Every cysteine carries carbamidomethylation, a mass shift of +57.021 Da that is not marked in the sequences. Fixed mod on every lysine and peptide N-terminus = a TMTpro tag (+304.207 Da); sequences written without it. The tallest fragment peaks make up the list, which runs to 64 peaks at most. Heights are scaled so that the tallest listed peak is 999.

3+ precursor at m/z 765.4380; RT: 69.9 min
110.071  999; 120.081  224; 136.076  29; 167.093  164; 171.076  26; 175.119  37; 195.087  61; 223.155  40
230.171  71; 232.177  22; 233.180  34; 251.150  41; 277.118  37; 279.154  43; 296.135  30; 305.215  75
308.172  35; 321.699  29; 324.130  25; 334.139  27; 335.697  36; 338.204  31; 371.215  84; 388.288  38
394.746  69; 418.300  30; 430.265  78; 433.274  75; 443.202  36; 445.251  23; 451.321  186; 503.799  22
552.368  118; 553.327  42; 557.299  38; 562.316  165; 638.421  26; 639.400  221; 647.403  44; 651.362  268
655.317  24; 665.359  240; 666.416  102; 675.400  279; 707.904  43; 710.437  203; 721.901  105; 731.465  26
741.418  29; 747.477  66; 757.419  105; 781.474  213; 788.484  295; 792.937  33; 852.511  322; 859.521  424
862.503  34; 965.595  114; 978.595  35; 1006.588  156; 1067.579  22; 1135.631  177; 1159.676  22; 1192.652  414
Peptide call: QEILAFEGHLAAASTK
ID confidence: 99%
Modified residues: only the fixed ones
Molecular formula: C91[13C]14H170N22[15N]4O30
Matched intensity: 79%
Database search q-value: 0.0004
Protein: Integrator complex subunit 1 (INTS1, Q8N201)
Location: 804-819
Protein's organism: Homo sapiens
Residues the ladder does not order: none
What each peak is: 451.321 (y1) | 552.368 (y2) | 639.400 (y3) | 710.437 (y4) | 781.474 (y5) | 852.511 (y6) | 965.595 (y7) | 1159.676 (y9) | 433.274 (b1) | 562.316 (b2) | 675.400 (b3) | 788.484 (b4) | 859.521 (b5) | 1006.588 (b6) | 1135.631 (b7) | 1192.652 (b8) | 665.359 (b9++) | 721.901 (b10++) | 757.419 (b11++) | 792.937 (b12++) | 647.403 (a3) | 978.595 (a6) | 167.093 (internal-GH-CO) | 195.087 (internal-GH) | 223.155 (internal-HL-CO) | 251.150 (internal-HL) | 277.118 (internal-FE) | 308.172 (internal-GHL) | 324.130 (internal-EGH) | 334.139 (internal-FEG) | 110.071 (H immonium) | 120.081 (F immonium) | 305.215 (intact tag)

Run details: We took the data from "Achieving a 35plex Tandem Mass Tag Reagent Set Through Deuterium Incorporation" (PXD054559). Sample species: Homo sapiens. Conditions of this sample: material: cells. Protease used: trypsin. Fragmentation | HCD.